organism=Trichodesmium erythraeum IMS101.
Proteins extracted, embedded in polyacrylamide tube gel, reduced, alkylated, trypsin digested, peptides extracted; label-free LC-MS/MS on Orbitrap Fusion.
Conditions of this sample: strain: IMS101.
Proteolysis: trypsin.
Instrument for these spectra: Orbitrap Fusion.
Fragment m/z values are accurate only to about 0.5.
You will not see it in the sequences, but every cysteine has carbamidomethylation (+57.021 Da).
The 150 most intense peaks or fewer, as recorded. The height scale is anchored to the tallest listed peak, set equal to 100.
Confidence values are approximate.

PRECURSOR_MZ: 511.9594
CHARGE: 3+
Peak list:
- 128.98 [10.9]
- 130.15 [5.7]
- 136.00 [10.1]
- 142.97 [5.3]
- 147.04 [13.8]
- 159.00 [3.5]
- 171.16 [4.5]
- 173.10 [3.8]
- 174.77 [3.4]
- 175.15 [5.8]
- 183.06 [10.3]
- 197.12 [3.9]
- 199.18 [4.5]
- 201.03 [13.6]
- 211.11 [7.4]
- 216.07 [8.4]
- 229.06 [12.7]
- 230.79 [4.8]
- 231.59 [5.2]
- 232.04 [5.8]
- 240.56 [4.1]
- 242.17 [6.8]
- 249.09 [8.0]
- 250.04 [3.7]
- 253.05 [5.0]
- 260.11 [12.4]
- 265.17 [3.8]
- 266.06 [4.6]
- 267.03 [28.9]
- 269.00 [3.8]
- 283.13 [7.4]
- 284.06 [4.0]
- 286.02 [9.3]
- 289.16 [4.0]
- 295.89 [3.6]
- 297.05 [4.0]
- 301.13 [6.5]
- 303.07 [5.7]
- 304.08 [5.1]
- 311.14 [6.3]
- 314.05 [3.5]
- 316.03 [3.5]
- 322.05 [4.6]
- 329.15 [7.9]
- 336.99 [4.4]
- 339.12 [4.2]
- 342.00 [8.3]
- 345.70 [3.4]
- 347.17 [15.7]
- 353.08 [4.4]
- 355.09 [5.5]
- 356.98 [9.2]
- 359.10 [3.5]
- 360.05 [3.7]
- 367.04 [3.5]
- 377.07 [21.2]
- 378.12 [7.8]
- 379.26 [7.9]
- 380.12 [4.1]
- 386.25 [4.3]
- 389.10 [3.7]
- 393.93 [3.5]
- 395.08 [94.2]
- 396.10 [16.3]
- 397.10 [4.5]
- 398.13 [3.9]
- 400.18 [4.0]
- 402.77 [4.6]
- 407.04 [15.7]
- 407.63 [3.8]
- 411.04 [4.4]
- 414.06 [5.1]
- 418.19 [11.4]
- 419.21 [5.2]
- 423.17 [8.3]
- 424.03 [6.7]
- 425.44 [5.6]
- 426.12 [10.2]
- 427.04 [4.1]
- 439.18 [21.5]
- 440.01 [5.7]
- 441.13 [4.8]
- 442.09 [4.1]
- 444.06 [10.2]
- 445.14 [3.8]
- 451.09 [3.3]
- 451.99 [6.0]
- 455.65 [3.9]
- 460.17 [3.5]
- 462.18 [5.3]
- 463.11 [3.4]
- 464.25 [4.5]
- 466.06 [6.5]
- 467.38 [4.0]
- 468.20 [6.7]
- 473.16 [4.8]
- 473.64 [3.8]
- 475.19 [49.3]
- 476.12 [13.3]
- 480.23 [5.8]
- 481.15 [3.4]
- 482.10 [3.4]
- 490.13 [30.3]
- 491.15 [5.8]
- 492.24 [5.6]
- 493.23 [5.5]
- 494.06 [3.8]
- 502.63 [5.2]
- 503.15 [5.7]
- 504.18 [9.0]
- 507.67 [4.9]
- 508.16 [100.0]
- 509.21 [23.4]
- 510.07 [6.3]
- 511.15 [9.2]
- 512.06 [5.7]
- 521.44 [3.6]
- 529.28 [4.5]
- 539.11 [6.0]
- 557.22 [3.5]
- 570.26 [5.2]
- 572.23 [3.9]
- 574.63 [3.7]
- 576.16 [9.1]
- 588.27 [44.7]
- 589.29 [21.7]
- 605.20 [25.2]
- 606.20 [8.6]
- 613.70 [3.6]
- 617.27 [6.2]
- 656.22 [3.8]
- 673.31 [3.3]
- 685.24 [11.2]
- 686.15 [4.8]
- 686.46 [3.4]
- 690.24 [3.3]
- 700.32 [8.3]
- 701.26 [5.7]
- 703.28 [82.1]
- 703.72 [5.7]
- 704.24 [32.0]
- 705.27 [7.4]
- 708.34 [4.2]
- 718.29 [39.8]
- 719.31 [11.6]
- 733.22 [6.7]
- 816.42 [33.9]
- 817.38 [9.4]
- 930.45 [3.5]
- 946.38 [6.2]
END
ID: EHQIPLIDLGASIK
Est. probability: 99%
Modified residues: none
Elemental formula: C69H116N18O21
Calculated mass: 1532.8562 Da
Precursor error: +0.1 ppm
Explained intensity: 50%
Backbone bonds with an ion: 12 of 13
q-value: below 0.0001
Assignments: 508.16 b4, 395.08 b3, 703.28 y7, 475.19 y5, 588.27 y6, 718.29 b6, 816.42 y8, 490.13 b4-H2O, 267.03 b2, 605.20 b5, 509.21 b4 iso1, 589.29 y6 iso1, 377.07 b3-H2O, 396.10 b3 iso1, 347.17 y3, 147.04 y1, 476.12 y5 iso1, 260.11 y2, 719.31 b6 iso1, 418.19 y4, 128.98 y1-H2O, 817.38 y8 iso1, 606.20 b5 iso1, 700.32 b6-H2O, 946.38 b8